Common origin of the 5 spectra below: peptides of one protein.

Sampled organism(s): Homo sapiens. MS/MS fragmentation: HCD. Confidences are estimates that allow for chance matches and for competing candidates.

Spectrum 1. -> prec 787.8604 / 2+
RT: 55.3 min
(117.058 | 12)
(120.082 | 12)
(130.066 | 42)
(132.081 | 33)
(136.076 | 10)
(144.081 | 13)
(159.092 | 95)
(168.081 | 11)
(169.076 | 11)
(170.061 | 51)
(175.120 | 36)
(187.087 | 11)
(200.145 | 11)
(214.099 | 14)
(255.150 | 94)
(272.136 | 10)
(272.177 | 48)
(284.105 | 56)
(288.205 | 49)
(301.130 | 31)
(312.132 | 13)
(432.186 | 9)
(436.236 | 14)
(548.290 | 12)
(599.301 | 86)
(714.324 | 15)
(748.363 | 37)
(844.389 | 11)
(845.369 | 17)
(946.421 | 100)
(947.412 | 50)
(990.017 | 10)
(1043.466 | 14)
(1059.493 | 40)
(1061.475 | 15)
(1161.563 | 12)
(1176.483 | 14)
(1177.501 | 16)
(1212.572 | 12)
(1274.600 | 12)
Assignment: WNNTITMDYFNR
Reliability: 99%
Fragment ions:
175.120,y1 +R
436.236,y3 +FN
599.301,y4 +Y
714.324,y5 +D
845.369,y6 +M
946.421,y7 +T
1059.493,y8 +I
1274.600,y10 +NT
301.130,b2 +WN
272.136,y2-NH3
284.105,b2-NH3
844.389,b7-NH3
120.082,imm F
136.076,imm Y
159.092,imm W

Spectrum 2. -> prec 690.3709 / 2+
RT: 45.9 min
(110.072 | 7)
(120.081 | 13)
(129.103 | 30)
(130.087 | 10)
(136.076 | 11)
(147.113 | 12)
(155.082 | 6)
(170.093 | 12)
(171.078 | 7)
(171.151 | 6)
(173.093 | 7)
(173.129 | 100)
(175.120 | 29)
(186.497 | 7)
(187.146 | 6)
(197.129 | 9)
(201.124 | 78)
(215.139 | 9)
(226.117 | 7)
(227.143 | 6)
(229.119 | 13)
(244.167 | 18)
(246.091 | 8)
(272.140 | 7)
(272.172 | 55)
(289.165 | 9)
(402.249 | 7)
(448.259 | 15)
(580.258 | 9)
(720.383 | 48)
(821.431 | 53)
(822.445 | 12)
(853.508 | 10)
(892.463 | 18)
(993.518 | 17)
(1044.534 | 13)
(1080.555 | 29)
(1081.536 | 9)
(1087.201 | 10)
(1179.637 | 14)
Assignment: TVVSTATGNFLNR
Reliability: 99%
Fragment ions:
175.120,y1 +R
289.165,y2 +N
402.249,y3 +L
720.383,y6 +GNF
821.431,y7 +T
892.463,y8 +A
993.518,y9 +T
1080.555,y10 +S
201.124,b2 +TV
272.140,y2-NH3
173.129,a2
155.082,int(TA-H2O)
173.093,int(TA)
120.081,imm F

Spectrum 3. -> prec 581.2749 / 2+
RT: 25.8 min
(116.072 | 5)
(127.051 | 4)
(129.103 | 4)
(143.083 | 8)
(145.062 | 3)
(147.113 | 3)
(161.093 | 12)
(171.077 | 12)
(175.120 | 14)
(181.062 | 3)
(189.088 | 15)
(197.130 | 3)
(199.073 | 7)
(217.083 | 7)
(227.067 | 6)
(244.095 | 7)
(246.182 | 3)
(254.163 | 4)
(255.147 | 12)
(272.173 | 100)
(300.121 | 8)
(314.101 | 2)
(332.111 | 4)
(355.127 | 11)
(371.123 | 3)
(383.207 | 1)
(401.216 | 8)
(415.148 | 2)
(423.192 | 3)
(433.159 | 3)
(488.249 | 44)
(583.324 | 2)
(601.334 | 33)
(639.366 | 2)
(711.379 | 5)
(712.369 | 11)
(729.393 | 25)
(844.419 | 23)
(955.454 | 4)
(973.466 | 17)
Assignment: TSEDQLSEPR
Reliability: 99%
Fragment ions:
175.120,y1 +R
272.173,y2 +P
401.216,y3 +E
488.249,y4 +S
601.334,y5 +L
729.393,y6 +Q
844.419,y7 +D
973.466,y8 +E
189.088,b2 +TS
433.159,b4 +ED
254.163,y2-H2O
255.147,y2-NH3
383.207,y3-H2O
583.324,y5-H2O
711.379,y6-H2O
712.369,y6-NH3
955.454,y8-H2O
171.077,b2-H2O
300.121,b3-H2O
415.148,b4-H2O
161.093,a2
199.073,int(SE-H2O)
217.083,int(SE)
244.095,int(DQ)
314.101,int(SED-H2O)
332.111,int(SED)

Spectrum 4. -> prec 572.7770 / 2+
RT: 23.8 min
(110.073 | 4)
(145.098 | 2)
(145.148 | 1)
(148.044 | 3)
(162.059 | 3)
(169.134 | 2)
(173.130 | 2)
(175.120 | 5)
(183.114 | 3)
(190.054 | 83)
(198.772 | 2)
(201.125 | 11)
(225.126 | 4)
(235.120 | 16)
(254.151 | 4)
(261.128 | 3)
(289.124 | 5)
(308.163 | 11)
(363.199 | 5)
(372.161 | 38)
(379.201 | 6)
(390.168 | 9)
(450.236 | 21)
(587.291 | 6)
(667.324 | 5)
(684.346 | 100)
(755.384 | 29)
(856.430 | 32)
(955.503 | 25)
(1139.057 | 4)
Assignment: [Acetyl]-M[Oxidation]VTAPHSSTR
Reliability: 99%
Fragment ions:
175.120,y1 +R
363.199,y3 +ST
450.236,y4 +S
587.291,y5 +H
684.346,y6 +P
755.384,y7 +A
856.430,y8 +T
955.503,y9 +V
190.054,b1 +[Acetyl]-M[Oxidation]
289.124,b2 +V
390.168,b3 +T
667.324,y6-NH3
225.126,b2-CH4SO
372.161,b3-H2O
162.059,a1
261.128,a2
173.130,int(VT-CO)
183.114,int(VT-H2O)
201.125,int(VT)
235.120,int(PH)
110.073,imm H

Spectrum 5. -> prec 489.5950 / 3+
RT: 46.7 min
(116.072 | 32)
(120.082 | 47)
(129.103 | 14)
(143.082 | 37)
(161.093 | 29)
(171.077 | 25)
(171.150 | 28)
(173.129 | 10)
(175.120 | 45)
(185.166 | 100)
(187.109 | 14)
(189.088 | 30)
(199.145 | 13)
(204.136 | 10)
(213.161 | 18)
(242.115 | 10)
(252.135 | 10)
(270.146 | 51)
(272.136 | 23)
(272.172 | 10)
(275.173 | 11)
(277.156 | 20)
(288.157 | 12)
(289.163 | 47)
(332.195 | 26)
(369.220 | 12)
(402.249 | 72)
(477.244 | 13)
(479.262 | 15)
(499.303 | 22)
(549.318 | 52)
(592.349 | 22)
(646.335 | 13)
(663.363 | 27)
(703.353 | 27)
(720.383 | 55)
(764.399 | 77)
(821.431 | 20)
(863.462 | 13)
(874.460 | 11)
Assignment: STVVSTATGNFLNR
Reliability: 99%
Fragment ions:
175.120,y1 +R
289.163,y2 +N
402.249,y3 +L
549.318,y4 +F
663.363,y5 +N
720.383,y6 +G
821.431,y7 +T
189.088,b2 +ST
288.157,b3 +V
272.136,y2-NH3
703.353,y6-NH3
874.460,y8-H2O
171.077,b2-H2O
270.146,b3-H2O
369.220,b4-H2O
161.093,a2
171.150,int(VV-CO)
187.109,int(VS)
199.145,int(VV)
120.082,imm F

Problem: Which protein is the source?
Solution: Transmembrane protein 108 (TMEM108, Q6UXF1).

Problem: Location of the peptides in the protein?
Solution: MVTAPHSSTR (50-59), STVVSTATGNFLNR (419-432), TVVSTATGNFLNR (420-432), WNNTITMDYFNR (508-519), TSEDQLSEPR (533-542).

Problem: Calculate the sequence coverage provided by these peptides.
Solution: 8% coverage, from 46 of 575 residues.